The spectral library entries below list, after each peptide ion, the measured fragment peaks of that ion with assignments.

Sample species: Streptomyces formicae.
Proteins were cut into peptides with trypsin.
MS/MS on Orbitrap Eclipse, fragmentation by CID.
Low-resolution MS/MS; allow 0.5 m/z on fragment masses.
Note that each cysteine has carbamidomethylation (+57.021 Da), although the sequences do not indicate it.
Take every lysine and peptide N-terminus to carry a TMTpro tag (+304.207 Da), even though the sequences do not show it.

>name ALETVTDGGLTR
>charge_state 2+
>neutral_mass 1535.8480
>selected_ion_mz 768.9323
305.14 [2.20]
376.24 [15.11] <b1>
451.29 [2.15]
489.29 [9.44] <b2>
503.29 [100.00] <y5>
504.34 [7.35] <y5 isotope>
618.38 [16.67] <b3 or y6>
681.92 [3.00]
694.22 [4.46]
698.87 [2.99]
716.24 [2.19]
716.59 [2.31]
719.46 [16.06] <b4 or y7>
726.70 [2.56]
727.19 [3.44]
732.87 [3.49]
733.61 [15.86]
734.19 [3.51]
737.94 [4.46]
741.34 [2.31]
742.08 [4.31]
742.62 [6.58]
746.86 [10.01]
747.26 [13.51]
747.83 [13.00]
748.42 [3.31]
750.79 [3.68]
752.12 [2.66]
754.44 [2.22]
759.94 [26.51] <precursor-H2O^2+>
800.48 [3.71]
818.48 [13.77] <y8 or b5>
919.52 [23.82] <y9 or b6>
920.43 [2.35]
926.90 [2.14]
927.42 [2.22]
1016.47 [4.97] <b7-H2O>
1030.59 [2.10] <y10-H2O>
1034.55 [92.82] <b7>
1035.51 [12.55] <b7 isotope>
1048.55 [15.83] <y10>
1091.57 [2.88] <b8>
1148.57 [4.63] <b9>
1161.61 [29.03] <y11>
1162.51 [3.99] <y11 isotope>
1232.56 [4.19]
1261.65 [6.67] <b10>
1307.68 [9.33]
1344.76 [2.52] <b11-H2O>
1361.74 [2.07]
1362.74 [7.35] <b11>
1363.67 [2.06] <b11 isotope>
1364.67 [2.73]
1375.70 [11.80]
1376.72 [37.79]
1377.73 [14.90]
1378.72 [11.79]
1379.32 [2.55]
1379.76 [35.69]
1380.69 [28.71]
1381.71 [23.95]
1382.32 [2.22]
1382.77 [31.67]
1383.71 [4.28]
Conf.: confident

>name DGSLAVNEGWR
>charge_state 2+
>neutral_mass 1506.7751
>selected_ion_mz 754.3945
418.25 [32.50] <y3>
420.20 [43.24] <b1>
432.31 [4.47]
451.30 [4.38]
494.66 [5.73]
552.26 [4.32]
564.36 [8.30] <b3>
606.12 [7.12]
606.60 [4.73]
644.20 [8.04] <y5-NH3>
661.27 [9.91] <y5>
677.40 [17.40] <b4>
686.62 [4.18]
693.78 [6.42]
694.33 [5.41]
694.84 [5.61]
701.32 [6.18]
701.72 [5.02]
702.09 [4.91]
718.58 [5.60]
718.90 [5.12]
719.37 [12.50]
725.37 [4.20]
727.99 [26.07]
728.45 [7.75]
733.31 [5.84]
736.45 [6.93]
740.84 [5.62]
742.47 [5.49] <y6-H2O>
745.37 [36.77] <precursor-H2O^2+>
745.95 [20.04]
748.45 [4.58] <b5>
760.38 [5.31] <y6>
831.44 [14.28] <y7>
847.47 [27.91] <b6>
848.40 [5.42] <b6 isotope>
914.62 [9.25]
915.00 [7.81]
944.45 [8.04] <y8>
961.54 [9.79] <b7>
1076.59 [10.79]
1088.55 [100.00] <y10>
1089.57 [17.10] <y10 isotope>
1090.58 [47.92] <b8>
1091.45 [5.27] <b8 isotope>
1147.59 [11.71] <b9>
1203.49 [4.95]
1276.59 [6.19]
1278.56 [8.75]
1305.70 [4.97] <a10>
1333.62 [10.60] <b10>
1334.61 [4.75] <b10 isotope>
1346.64 [7.60]
1347.60 [76.71]
1348.44 [12.72]
1348.74 [17.96]
1349.60 [31.88]
1350.61 [45.73]
1351.61 [44.17]
1352.63 [67.33]
1353.15 [4.24]
1353.67 [41.28]
1354.63 [5.55]
1380.71 [4.99]
Conf.: confident

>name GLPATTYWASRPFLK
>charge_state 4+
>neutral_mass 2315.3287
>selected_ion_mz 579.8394
372.71 [2.05]
404.77 [19.32] <y4^2+>
405.31 [19.67]
405.85 [3.77]
414.24 [21.98]
414.87 [10.24]
423.25 [3.96]
436.88 [5.39]
437.36 [5.19]
451.35 [7.93] <y1>
475.27 [4.95] <b2>
482.87 [11.63] <y5^2+>
483.46 [6.23]
486.81 [3.26]
491.25 [8.23]
491.83 [14.31]
495.74 [45.83] <b7-H2O^2+>
496.32 [19.98]
496.82 [5.37]
497.86 [23.47]
504.85 [8.97] <b7^2+>
505.36 [4.27]
525.23 [7.56]
526.38 [24.05] <y6^2+>
526.93 [11.83]
527.47 [2.84]
544.99 [2.68]
558.87 [1.99]
559.20 [2.11]
561.90 [39.14] <y7^2+>
562.40 [29.59]
563.02 [5.02]
564.51 [18.37] <y2>
571.11 [100.00]
571.95 [3.20]
597.84 [9.14] <b8^2+>
598.32 [7.11]
608.67 [2.43]
622.61 [2.10]
623.01 [4.21]
633.35 [10.53] <b9^2+>
633.87 [8.91]
634.46 [2.31]
643.43 [4.08] <b4>
654.90 [71.04] <y8^2+>
655.52 [62.11]
676.89 [4.92]
677.56 [4.53]
736.44 [12.59] <y9^2+>
737.06 [15.49]
744.48 [3.34] <b5>
754.89 [16.05] <b11^2+>
755.56 [21.94]
786.96 [2.91] <y10^2+>
787.45 [3.23]
808.57 [8.64] <y4>
809.57 [3.53] <y4 isotope>
827.48 [6.52] <b6-H2O>
828.40 [2.42] <b6-H2O isotope>
845.52 [6.38] <b6>
846.50 [2.14] <b6 isotope>
877.46 [2.28]
1008.58 [6.20] <b7>
1009.58 [2.83] <b7 isotope>
Conf.: confident